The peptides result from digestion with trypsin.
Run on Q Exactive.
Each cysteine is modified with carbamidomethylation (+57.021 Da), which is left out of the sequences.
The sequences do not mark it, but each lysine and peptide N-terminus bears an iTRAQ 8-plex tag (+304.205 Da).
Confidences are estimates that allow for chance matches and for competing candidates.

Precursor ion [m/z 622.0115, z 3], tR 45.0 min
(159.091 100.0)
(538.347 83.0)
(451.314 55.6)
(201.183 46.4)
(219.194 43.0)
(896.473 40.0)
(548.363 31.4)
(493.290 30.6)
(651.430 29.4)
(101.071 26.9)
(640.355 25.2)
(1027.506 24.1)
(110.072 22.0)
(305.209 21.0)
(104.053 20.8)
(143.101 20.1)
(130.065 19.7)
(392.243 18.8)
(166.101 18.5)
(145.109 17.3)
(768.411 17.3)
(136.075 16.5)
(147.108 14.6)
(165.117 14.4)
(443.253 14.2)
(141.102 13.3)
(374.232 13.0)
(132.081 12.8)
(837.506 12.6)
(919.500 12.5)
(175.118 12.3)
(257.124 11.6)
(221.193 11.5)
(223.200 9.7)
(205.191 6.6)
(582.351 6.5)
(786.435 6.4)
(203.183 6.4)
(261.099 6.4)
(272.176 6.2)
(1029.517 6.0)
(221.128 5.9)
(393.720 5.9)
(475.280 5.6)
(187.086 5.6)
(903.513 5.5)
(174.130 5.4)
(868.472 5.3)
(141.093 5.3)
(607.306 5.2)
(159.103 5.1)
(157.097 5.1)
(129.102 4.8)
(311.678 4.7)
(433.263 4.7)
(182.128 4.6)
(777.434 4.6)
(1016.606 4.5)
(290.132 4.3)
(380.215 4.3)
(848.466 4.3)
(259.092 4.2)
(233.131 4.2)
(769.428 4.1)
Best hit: STFQQMWISK
Estimated confidence: 99%
Competing matches: none close
Monoisotopic mass: 1863.0174 Da
Error: -2.5 ppm
Share of listed intensity explained: 51%
Bonds covered: 9 of 9
Protein's organism: Ctenopharyngodon idella
Precursor neutral mass: 1863.013 Da
Identified fragments:
* 101.07 = imm. Q
* 104.05 = imm. M
* 159.09 = imm. W
* 257.12 = QQ internal
* 305.21 = intact tag
* 392.24 = b1
* 451.31 = y1
* 475.28 = b2-H2O
* 493.29 = b2
* 538.35 = y2
* 640.36 = b3
* 651.43 = y3
* 768.41 = b4
* 837.51 = y4
* 868.47 = a5
* 896.47 = b5
* 1027.51 = b6